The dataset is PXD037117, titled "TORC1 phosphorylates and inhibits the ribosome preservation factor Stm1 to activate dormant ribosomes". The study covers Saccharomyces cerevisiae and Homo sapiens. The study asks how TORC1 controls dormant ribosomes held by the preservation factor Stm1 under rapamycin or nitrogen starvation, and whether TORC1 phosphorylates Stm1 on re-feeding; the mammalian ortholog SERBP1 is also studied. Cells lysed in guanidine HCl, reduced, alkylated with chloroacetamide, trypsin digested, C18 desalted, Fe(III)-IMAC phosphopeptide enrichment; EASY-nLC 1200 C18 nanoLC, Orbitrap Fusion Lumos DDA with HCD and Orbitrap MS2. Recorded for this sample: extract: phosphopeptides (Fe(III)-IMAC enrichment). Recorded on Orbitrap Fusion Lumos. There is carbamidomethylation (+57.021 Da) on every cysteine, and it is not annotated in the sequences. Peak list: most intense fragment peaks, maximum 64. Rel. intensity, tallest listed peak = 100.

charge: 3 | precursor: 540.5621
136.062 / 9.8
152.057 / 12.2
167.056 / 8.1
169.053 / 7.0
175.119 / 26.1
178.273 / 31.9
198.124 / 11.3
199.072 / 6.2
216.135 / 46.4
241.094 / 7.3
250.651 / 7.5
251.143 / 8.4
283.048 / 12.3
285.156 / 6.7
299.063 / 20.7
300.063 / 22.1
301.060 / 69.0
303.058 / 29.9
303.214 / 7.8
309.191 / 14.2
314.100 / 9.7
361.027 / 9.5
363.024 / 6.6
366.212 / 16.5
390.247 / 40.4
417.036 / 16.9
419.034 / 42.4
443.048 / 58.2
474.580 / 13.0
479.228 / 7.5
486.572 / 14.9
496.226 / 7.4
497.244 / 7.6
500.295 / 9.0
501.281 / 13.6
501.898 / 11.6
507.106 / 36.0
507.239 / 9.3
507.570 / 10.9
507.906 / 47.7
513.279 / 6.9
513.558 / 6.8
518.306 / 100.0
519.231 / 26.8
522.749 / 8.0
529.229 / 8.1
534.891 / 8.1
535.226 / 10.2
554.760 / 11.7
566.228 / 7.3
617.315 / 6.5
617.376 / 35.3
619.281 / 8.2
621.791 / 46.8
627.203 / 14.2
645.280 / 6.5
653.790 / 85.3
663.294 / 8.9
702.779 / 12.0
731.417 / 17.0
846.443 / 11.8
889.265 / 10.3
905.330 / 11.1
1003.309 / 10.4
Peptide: SKS(+79.97)EDM(+15.99)DNVQSKR
ID confidence: 99%
Modified residues: phosphorylation on S3 and oxidation on M6 | Elemental formula: C59H103N20O29PS | Backbone bonds with an ion: 11 of 12 | Order not shown by the fragments: S1-K2
Peak labels: 175.12 [y1], 198.12 [b2-H2O], 216.14 [b2], 250.65 [y4-H2O^2], 251.14 [y4-NH3^2], 285.16 [b3-H3PO4], 303.21 [y2], 309.19 [y5^2], 366.21 [y6^2], 390.25 [y3], 497.24 [y8^2], 500.30 [y4-H2O], 501.28 [y4-NH3], 507.91 [p-H3PO4^3], 518.31 [y4], 519.23 [p-CH4SO^3], 529.23 [b5-H3PO4], 534.89 [p-NH3^3], 535.23 [p-NH3^3 iso1], 554.76 [y9^2], 617.38 [y5], 619.28 [y10^2], 627.20 [b5], 653.79 [y11-H3PO4^2], 702.78 [y11^2], 731.42 [y6], 846.44 [y7], 889.27 [b7], 905.33 [b8-H3PO4], 1003.31 [b8]